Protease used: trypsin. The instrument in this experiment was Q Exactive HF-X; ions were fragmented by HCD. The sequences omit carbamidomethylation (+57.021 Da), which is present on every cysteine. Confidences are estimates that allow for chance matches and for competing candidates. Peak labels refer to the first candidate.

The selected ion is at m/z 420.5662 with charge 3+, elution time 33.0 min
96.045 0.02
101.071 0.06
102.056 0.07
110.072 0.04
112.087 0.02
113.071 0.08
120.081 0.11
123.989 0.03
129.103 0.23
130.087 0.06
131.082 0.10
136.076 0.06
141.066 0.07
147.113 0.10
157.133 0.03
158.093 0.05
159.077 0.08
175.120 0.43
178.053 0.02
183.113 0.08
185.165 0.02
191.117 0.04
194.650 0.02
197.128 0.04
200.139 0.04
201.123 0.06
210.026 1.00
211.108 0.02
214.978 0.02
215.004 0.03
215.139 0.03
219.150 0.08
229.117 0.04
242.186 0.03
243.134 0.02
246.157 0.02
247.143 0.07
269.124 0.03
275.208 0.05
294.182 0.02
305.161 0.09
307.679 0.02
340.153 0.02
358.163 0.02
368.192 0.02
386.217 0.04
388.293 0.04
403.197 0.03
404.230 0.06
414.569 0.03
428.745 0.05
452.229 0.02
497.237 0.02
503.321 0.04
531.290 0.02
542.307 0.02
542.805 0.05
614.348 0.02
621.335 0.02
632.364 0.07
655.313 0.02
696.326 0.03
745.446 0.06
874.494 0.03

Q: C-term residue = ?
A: Lysine, K.

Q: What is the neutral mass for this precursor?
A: Computed: 1258.677 Da. Method: (m/z − 1.00728) × 3.

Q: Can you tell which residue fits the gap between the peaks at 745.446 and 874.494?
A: Observed 129.048, residue mass 129.043, matched to glutamate (E).

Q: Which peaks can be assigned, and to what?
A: 147.11 [y1 +K]; 275.21 [y2 +K]; 388.29 [y3 +I]; 194.65 [y3++]; 503.32 [y4 +D]; 632.36 [y5 +E]; 745.45 [y6 +I]; 874.49 [y7 +E]; 159.08 [b2 +GT]; 129.10 [y1-H2O]; 130.09 [y1-NH3]; 614.35 [y5-H2O]; 307.68 [y5-H2O++]; 428.75 [y7-H2O++]; 542.31 [y9-H2O++]; 542.81 [y9-NH3++]; 141.07 [b2-H2O]; 269.12 [b3-H2O]; 368.19 [b4-H2O]; 497.24 [b5-H2O]; 131.08 [a2]; 340.15 [int. IED-H2O]; 358.16 [int. IED]; 101.07 [Imm-Q]; 102.06 [Imm-E]

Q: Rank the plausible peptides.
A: GTQVEIEDIKK - 99%

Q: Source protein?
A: RuvB-like helicase (Esi_0254_0027, D8LJG0), residues 417 to 427.

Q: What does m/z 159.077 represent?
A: Assignment for m/z 159.077: b2, i.e. the first 2 residues (GT), charge 1+.